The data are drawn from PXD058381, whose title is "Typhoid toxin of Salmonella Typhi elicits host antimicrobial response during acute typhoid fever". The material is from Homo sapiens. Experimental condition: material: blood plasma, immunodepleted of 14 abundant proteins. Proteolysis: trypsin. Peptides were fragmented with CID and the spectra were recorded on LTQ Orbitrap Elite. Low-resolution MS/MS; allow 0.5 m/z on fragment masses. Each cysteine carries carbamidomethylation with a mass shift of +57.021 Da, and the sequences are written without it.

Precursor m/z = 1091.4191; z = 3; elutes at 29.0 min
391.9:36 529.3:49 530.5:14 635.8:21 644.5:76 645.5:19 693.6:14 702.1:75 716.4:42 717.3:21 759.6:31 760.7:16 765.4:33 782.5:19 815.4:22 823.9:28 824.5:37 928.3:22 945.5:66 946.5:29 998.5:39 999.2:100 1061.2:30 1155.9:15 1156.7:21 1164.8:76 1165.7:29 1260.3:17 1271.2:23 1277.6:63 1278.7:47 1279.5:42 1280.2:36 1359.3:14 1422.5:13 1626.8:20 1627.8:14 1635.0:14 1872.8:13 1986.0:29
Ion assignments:
529.3 → y4
782.5 → y6
391.9 → y6++
644.5 → y10++
702.1 → y11++
759.6 → y12++
823.9 → y13++
1164.8 → y19++
1422.5 → y24++
716.4 → b6
945.5 → b8
1277.6 → b11
1626.8 → b14
1986.0 → b17
765.4 → y6-NH3
928.3 → b8-NH3
998.5 → y8 or y16++
1155.9 → y19-H2O++ or y19-NH3++
717.3 → b6 isotope
946.5 → b8 isotope
1278.7 → b11 isotope
1627.8 → b14 isotope
Suggested sequence: LRCNGDNDCGDFSDEDDCESEPRPPCR (90%)
Calculated monoisotopic mass: 3271.2295 Da | Share of listed intensity explained: 64% | Backbone bonds with an ion: 10 of 26 | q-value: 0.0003 | Protein: Complement component C9 (C9, P02748) | Position in protein: 117-143 | Protein's organism: Homo sapiens | Neutral mass: 3271.235 Da